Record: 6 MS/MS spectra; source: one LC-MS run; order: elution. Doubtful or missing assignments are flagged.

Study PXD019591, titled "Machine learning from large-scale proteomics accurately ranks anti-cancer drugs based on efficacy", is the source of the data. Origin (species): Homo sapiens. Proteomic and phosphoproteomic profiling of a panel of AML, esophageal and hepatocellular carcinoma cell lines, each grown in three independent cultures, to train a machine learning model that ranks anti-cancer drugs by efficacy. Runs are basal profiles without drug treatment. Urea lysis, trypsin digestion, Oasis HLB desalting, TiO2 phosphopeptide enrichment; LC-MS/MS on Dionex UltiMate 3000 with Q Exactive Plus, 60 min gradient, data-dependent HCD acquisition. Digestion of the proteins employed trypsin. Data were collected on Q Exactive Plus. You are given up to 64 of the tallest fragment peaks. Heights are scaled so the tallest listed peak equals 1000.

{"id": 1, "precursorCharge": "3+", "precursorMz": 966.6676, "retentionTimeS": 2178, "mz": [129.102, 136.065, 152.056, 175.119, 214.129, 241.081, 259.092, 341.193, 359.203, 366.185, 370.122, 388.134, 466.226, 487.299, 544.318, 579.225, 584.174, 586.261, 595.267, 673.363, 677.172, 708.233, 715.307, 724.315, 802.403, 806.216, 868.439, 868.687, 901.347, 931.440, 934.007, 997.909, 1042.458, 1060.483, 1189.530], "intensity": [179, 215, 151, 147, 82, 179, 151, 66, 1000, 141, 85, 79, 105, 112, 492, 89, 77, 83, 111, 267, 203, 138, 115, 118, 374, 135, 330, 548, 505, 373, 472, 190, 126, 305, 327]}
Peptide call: GRS(+79.97)T(+79.97)DEYS(+79.97)EADEEEEEEEGKPSR
Match probability: 95%
Molecular formula: C105H163N30O60P3 | Error: -1.0 ppm | Intensity explained: 72% | Protein match: Remodeling and spacing factor 1 (RSF1, Q96T23)
Matched peaks: 175.119 (y1); 214.129 (b2); 241.081 (int EE-H2O); 259.092 (int EE); 341.193 (y3-H2O); 359.203 (y3); 370.122 (int EEE-H2O); 388.134 (int EEE); 466.226 (y8^2); 487.299 (y4); 544.318 (y5); 584.174 (b9-H3PO4^2); 586.261 (y10-H2O^2); 595.267 (y10^2); 673.363 (y6); 677.172 (b5); 708.233 (b6-H3PO4); 715.307 (y12-H2O^2); 724.315 (y12^2); 802.403 (y7); 806.216 (b6); 931.440 (y8); 934.007 (precursor-H3PO4^3); 997.909 (y17-H3PO4^2); 1060.483 (y9); 1189.530 (y10)

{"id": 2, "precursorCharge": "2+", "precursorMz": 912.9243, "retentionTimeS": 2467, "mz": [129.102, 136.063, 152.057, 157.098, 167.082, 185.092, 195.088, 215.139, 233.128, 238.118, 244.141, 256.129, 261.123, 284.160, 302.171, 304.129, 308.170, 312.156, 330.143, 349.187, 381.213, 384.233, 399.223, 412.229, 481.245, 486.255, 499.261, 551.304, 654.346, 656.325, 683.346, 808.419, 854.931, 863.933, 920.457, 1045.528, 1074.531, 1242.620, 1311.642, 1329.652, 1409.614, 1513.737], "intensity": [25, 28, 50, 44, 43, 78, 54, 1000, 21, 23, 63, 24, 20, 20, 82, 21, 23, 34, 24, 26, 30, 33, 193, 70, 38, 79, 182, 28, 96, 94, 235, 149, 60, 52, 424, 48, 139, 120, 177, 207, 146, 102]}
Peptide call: ITSNS(+79.97)DVFSKYQLDK
Match probability: 35%
Close rivals: ITSNSDVFS(+79.97)KYQLDK - 15%
The doubt is over which residue is modified.
Matched peaks (first sequence): 129.102 (y1-H2O); 215.139 (b2); 284.160 (b3-H2O); 302.171 (b3); 486.255 (y4-NH3); 656.325 (y11-H3PO4^2); 863.933 (precursor-H3PO4^2); 1242.620 (y10); 1311.642 (y11-H3PO4); 1409.614 (y11)

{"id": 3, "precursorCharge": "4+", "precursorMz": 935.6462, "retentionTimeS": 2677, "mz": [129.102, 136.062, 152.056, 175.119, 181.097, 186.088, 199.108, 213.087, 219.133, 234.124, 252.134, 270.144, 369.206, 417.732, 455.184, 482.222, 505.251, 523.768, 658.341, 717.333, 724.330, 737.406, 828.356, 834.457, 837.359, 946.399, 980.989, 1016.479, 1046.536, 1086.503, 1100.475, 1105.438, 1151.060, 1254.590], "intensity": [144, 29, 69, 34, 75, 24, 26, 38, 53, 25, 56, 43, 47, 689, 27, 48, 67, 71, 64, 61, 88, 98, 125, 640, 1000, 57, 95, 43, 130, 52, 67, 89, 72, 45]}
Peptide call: NFSRPDGLEDS(+79.97)EDS(+79.97)KEDENVPTAPDPPSQHLR selected as M+1
Match probability: 80%
Matched peaks: 175.119 (y1); 181.097 (int PT-H2O); 199.108 (int PT); 213.087 (int PD); 234.124 (a2); 252.134 (int PTA-H2O); 270.144 (int PTA); 369.206 (y6^2); 417.732 (y7^2); 482.222 (int PTAPD); 505.251 (b4); 523.768 (y9^2); 658.341 (y12^2); 717.333 (b6); 737.406 (y6); 834.457 (y7); 1016.479 (b9); 1046.536 (y9); 1105.438 (b29^3)

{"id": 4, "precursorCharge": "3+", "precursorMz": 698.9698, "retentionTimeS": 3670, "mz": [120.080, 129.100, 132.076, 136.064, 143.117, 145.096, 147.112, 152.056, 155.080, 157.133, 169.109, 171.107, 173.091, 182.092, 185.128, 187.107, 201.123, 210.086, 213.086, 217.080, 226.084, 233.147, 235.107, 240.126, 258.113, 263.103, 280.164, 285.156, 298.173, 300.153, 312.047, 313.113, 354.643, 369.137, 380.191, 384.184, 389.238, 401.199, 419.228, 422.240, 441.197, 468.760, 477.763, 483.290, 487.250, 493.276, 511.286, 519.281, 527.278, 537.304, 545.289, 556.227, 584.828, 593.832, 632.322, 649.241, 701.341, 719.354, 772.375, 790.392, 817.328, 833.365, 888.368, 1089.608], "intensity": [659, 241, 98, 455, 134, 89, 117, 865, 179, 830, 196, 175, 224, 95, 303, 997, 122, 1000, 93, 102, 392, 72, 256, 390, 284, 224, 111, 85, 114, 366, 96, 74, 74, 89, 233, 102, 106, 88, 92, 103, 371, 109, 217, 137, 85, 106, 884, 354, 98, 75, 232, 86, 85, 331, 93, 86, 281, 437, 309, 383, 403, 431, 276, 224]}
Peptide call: ALDFEQEMATAASSSS(+79.97)LEK
Match probability: 50%
Close rivals: ALDFEQEMATAASSS(+79.97)SLEK - 40%
The doubt is over which residue is modified.
Matched peaks (first sequence): 120.080 (Imm-F); 129.100 (y1-H2O); 147.112 (y1); 157.133 (a2); 185.128 (b2); 300.153 (b3); 389.238 (y3); 545.289 (y5-H3PO4); 632.322 (y6-H3PO4); 719.354 (y7-H3PO4); 790.392 (y8-H3PO4); 817.328 (y7); 833.365 (b7); 888.368 (y8)

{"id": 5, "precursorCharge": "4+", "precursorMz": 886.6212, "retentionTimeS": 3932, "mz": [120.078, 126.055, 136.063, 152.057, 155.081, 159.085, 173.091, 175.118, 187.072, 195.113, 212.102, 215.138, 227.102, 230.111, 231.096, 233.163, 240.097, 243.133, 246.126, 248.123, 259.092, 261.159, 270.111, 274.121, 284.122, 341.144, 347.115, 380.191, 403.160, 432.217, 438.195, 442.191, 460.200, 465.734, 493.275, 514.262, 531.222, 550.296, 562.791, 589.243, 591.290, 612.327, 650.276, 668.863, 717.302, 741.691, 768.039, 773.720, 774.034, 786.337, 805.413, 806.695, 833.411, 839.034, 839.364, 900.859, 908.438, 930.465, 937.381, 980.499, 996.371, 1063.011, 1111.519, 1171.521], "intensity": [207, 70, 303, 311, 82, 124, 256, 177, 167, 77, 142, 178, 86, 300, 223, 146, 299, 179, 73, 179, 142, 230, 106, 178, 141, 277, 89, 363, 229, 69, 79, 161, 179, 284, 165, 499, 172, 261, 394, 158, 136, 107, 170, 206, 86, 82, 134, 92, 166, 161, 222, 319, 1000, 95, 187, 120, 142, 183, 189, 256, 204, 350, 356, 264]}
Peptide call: LEHLGPGEPPPVLLLQDDRHS(+79.97)T(+79.97)S(+79.97)SS(+79.97)EQER
Match probability: 30%
Close rivals: LEHLGPGEPPPVLLLQDDRHS(+79.97)T(+79.97)S(+79.97)S(+79.97)SEQER - 20%; LEHLGPGEPPPVLLLQDDRHS(+79.97)TS(+79.97)S(+79.97)S(+79.97)EQER - 10%; LEHLGPGEPPPVLLLQDDRHS(+79.97)T(+79.97)SS(+79.97)S(+79.97)EQER - 5%
The doubt is over which residue is modified.
Matched peaks (first sequence): 175.118 (y1); 212.102 (int GPG); 215.138 (a2); 243.133 (b2); 284.122 (int PGE); 341.144 (int GPGE); 380.191 (b3); 432.217 (y3); 465.734 (b9^2); 493.275 (b4); 514.262 (b10^2); 550.296 (b5); 562.791 (b11^2); 612.327 (b12^2); 668.863 (b13^2); 805.413 (a8); 833.411 (b8); 930.465 (b9)

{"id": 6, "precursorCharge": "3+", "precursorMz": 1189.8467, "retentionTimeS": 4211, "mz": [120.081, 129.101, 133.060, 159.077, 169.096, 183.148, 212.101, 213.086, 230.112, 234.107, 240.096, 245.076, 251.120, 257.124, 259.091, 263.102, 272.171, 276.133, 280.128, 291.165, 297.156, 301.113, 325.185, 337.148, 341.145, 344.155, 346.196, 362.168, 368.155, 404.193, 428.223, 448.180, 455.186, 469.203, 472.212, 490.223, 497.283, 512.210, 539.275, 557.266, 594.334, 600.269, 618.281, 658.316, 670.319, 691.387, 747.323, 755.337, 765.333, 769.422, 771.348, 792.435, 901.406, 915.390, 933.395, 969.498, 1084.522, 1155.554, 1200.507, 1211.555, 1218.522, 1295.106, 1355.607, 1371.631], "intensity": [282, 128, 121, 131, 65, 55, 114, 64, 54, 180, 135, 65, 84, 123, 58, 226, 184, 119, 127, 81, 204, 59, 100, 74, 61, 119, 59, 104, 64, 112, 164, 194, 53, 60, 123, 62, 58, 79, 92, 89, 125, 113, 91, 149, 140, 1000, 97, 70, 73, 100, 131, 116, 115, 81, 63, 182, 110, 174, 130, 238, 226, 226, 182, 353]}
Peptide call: NPLIGLLGEY(+79.97)GGDSDYEEEEEEEQTPPPQPR
Match probability: 20%
Close rivals: NPLIGLLGEYGGDSDY(+79.97)EEEEEEEQTPPPQPR - 20%; NPLIGLLGEYGGDS(+79.97)DYEEEEEEEQTPPPQPR - 15%
The doubt is over which residue is modified.
Matched peaks (first sequence): 212.101 (b2); 272.171 (y2); 325.185 (b3); 346.196 (y6^2); 497.283 (y4); 594.334 (y5); 691.387 (y6); 792.435 (y7)